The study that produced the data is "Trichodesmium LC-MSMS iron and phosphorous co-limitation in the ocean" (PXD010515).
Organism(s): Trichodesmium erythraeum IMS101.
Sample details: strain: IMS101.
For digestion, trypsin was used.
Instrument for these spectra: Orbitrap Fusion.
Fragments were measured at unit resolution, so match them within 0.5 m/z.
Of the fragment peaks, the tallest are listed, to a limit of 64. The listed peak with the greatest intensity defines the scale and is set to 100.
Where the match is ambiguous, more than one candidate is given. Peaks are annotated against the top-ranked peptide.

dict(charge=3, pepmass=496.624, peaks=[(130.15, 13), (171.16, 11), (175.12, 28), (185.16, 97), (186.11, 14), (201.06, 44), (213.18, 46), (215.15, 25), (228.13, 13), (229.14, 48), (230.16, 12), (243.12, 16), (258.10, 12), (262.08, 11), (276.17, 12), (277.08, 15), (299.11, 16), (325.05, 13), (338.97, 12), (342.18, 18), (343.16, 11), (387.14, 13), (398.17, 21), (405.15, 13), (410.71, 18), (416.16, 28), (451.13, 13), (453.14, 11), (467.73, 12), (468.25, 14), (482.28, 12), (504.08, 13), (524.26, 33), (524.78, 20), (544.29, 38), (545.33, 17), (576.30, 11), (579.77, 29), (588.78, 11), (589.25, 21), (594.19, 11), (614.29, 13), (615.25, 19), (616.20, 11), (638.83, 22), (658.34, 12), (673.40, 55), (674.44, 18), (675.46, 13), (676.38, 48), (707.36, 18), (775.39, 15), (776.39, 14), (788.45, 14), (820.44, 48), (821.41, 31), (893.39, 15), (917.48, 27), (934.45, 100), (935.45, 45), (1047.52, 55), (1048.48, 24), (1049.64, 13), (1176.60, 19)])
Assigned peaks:
* 175.12 = y1 +R
* 416.16 = y3 +LK
* 544.29 = y4 +Q
* 673.40 = y5 +E
* 820.44 = y6 +F
* 410.71 = y6++
* 934.45 = y7 +N
* 468.25 = y7++
* 1047.52 = y8 +I
* 524.26 = y8++
* 1176.60 = y9 +E
* 589.25 = y9++
* 638.83 = y10++ +V
* 213.18 = b2 +VL
* 917.48 = y7-NH3
* 185.16 = a2
* 545.33 = y4 13C
* 674.44 = y5 13C
* 821.41 = y6 13C
* 935.45 = y7 13C
* 1048.48 = y8 13C
ID: VLVEINFEQLKR
Reliability: 99%
Formula: C68H114N18O19
Cleavages seen: 9 of 11
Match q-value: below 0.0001
Protein match: ABC transporter related (Tery_0331, Q119L9)
Protein's organism: Trichodesmium erythraeum
Precursor neutral mass: 1486.850 Da